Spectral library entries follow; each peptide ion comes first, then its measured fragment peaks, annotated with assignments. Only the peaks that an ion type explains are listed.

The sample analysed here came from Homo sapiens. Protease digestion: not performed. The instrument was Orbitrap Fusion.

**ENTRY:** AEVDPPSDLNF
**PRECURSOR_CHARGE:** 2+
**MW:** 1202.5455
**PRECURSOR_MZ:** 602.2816
102.055 | 48 "immonium E"
120.081 | 944 "immonium F"
166.086 | 275 "y(1)"
173.092 | 532 "a(2)"
201.087 | 683 "b(2)"
201.123 | 128 "int EV-CO"
228.135 | 66 "int LN"
229.118 | 68 "int EV"
263.102 | 61 "y(2)-NH3"
280.130 | 67 "y(2)"
282.144 | 145 "b(3)-H2O"
300.119 | 192 "int PSD"
397.172 | 1000 "b(4)-H2O"
413.203 | 48 "int PSDL"
415.183 | 56 "b(4)"
510.257 | 208 "int PPSDL"
527.247 | 68 "int PSDLN"
624.300 | 351 "int PPSDLN"
692.326 | 67 "y(6)"
772.352 | 142 "y(7)-NH3"
789.378 | 573 "y(7)"
811.346 | 141 "b(8)"
924.428 | 199 "b(9)"
Certainty: confident

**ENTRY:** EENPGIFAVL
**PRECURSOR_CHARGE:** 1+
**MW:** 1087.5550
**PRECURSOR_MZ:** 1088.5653
259.093 | 120 "b(2)"
268.166 | 907 "int PGI"
269.124 | 122 "int NPG"
318.182 | 146 "int GIF"
373.135 | 351 "b(3)"
382.208 | 93 "int NPGI"
415.234 | 462 "int PGIF"
486.271 | 1000 "int PGIFA"
509.200 | 520 "b(5)-H2O"
510.183 | 419 "b(5)-NH3"
527.210 | 355 "b(5)"
585.341 | 454 "int PGIFAV"
622.285 | 220 "b(6)-H2O"
623.267 | 421 "b(6)-NH3"
640.293 | 211 "b(6)"
770.337 | 166 "b(7)-NH3"
787.364 | 206 "b(7)"
841.378 | 221 "b(8)-NH3"
858.399 | 236 "b(8)"
Certainty: confident

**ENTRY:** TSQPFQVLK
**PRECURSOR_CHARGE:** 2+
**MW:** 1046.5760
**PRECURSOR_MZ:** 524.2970
120.081 | 55 "immonium F"
129.102 | 67 "y(1)-H2O"
130.086 | 40 "y(1)-NH3"
147.113 | 94 "y(1)"
161.092 | 122 "a(2)"
171.077 | 69 "b(2)-H2O"
188.103 | 27 "int SQ-CO"
189.087 | 80 "b(2)"
200.140 | 20 "int QV-CO"
216.098 | 41 "int SQ"
217.134 | 46 "int PF-CO"
228.135 | 28 "int QV"
242.187 | 21 "y(2)-H2O"
245.129 | 69 "int PF"
260.197 | 88 "y(2)"
276.134 | 90 "int FQ"
299.135 | 56 "b(3)-H2O"
341.219 | 24 "int QVL"
359.266 | 105 "y(3)"
366.227 | 47 "y(6)(2+)"
373.187 | 576 "int QPF"
375.203 | 44 "int FQV"
469.313 | 38 "y(4)-H2O"
470.298 | 73 "y(4)-NH3"
472.256 | 320 "int PFQV"
487.325 | 93 "y(4)"
585.340 | 118 "int PFQVL"
634.394 | 134 "y(5)"
731.447 | 1000 "y(6)"
842.479 | 227 "y(7)-NH3"
859.506 | 33 "y(7)"
946.537 | 31 "y(8)"
Certainty: confident

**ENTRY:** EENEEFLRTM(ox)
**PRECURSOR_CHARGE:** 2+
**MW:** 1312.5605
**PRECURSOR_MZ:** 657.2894
102.054 | 231 "a(1)"
120.080 | 92 "immonium F"
166.053 | 66 "y(1)"
226.082 | 132 "int EN-H2O"
231.098 | 317 "a(2)"
241.082 | 293 "b(2)-H2O"
244.093 | 78 "int EN"
259.092 | 259 "b(2)"
267.100 | 161 "y(2)"
355.124 | 478 "b(3)-H2O"
356.109 | 148 "b(3)-NH3"
359.204 | 262 "y(3)-CH4SO"
373.135 | 72 "b(3)"
423.202 | 745 "y(3)"
472.290 | 156 "y(4)-CH4SO"
484.169 | 168 "b(4)-H2O"
536.287 | 661 "y(4)"
619.357 | 644 "y(5)-CH4SO"
683.354 | 1000 "y(5)"
748.395 | 721 "y(6)-CH4SO"
794.389 | 151 "y(6)-H2O"
812.399 | 973 "y(6)"
877.441 | 385 "y(7)-CH4SO"
941.444 | 133 "y(7)"
991.491 | 787 "y(8)-CH4SO"
1055.482 | 292 "y(8)"
Certainty: confident

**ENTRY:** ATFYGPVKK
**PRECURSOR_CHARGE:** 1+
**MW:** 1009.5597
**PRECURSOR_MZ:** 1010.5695
147.113 | 60 "y(1)"
155.082 | 255 "int GP"
169.134 | 378 "int PV-CO"
173.092 | 55 "b(2)"
197.129 | 217 "int PV"
228.171 | 111 "int VK"
249.124 | 43 "int TF"
254.150 | 372 "int GPV"
257.197 | 179 "y(2)-H2O"
275.208 | 603 "y(2)"
283.144 | 147 "int FY-CO"
311.139 | 81 "int FY"
318.146 | 119 "int YGP"
320.161 | 121 "b(3)"
325.223 | 377 "int PVK"
368.160 | 94 "int FYG"
374.277 | 42 "y(3)"
382.245 | 202 "int GPVK"
417.214 | 185 "int YGPV"
471.329 | 806 "y(4)"
512.250 | 78 "a(5)"
522.236 | 181 "b(5)-H2O"
528.350 | 1000 "y(5)"
540.246 | 95 "b(5)"
619.285 | 100 "b(6)-H2O"
691.414 | 552 "y(6)"
708.371 | 80 "a(7)"
718.356 | 194 "b(7)-H2O"
736.368 | 58 "b(7)"
838.481 | 358 "y(7)"
864.459 | 73 "b(8)"
939.529 | 128 "y(8)"
992.557 | 234 "prec-H2O"
Certainty: confident

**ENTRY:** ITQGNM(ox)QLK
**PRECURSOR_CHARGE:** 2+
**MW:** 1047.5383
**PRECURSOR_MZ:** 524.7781
101.070 | 139 "immonium Q"
129.102 | 74 "y(1)-H2O"
130.086 | 82 "y(1)-NH3"
147.113 | 151 "y(1)"
187.144 | 361 "a(2)"
197.129 | 68 "b(2)-H2O"
215.139 | 124 "b(2)"
260.197 | 63 "y(2)"
319.108 | 45 "int GNM(ox)"
325.188 | 37 "b(3)-H2O"
370.246 | 49 "y(3)-H2O"
371.230 | 63 "y(3)-NH3"
388.256 | 77 "y(3)"
447.168 | 89 "int QGNM(ox)"
471.293 | 58 "y(4)-CH4SO"
535.292 | 112 "y(4)"
585.338 | 64 "y(5)-CH4SO"
642.358 | 639 "y(6)-CH4SO"
649.336 | 92 "y(5)"
689.327 | 27 "y(6)-NH3"
706.357 | 1000 "y(6)"
770.415 | 256 "y(7)-CH4SO"
817.390 | 483 "y(7)-NH3"
834.417 | 276 "y(7)"
871.464 | 477 "y(8)-CH4SO"
917.451 | 38 "y(8)-H2O"
935.463 | 436 "y(8)"
Certainty: confident